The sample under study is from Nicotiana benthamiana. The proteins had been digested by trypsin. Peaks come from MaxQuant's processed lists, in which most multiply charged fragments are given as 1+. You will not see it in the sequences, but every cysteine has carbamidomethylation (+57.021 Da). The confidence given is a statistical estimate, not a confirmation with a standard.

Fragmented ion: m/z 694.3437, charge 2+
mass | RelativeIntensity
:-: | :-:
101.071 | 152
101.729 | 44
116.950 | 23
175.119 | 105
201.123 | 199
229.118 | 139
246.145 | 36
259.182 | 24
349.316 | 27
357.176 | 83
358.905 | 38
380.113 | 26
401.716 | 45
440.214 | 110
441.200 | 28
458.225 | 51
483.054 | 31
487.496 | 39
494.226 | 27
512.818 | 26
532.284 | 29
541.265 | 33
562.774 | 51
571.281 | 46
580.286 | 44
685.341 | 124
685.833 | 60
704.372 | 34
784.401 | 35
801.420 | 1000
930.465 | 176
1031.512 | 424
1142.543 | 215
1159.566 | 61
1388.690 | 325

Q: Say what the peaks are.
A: y1+ (175.119), y4+ (532.284), y6+ (704.372), y7+ (801.420), y8+ (930.465), y9+ (1031.512), y10+ (1159.566), y10++ (580.286), b2+ (229.118), b3+ (357.176), b4+ (458.225), y7-NH3+ (784.401), y10-NH3+ (1142.543), y10-H2O++ (571.281), b4-H2O+ (440.214), b4-NH3+ (441.200), b10-NH3++ (541.265), a2+ (201.123), precursor-H2O++ (685.341), precursor-NH3++ (685.833), Imm-Q (101.071)

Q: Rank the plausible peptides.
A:
  DLQTEPATNKDR, probability 99%

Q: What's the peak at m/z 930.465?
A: The peak at m/z 930.465 is the ion y8+, which here means the last 8 residues (EPATNKDR), charge 1+.

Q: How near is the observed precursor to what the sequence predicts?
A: theoretical_mz=694.3442; error=-0.8 ppm.

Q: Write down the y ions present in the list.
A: y1, y4, y6, y7, y8, y9 and y10.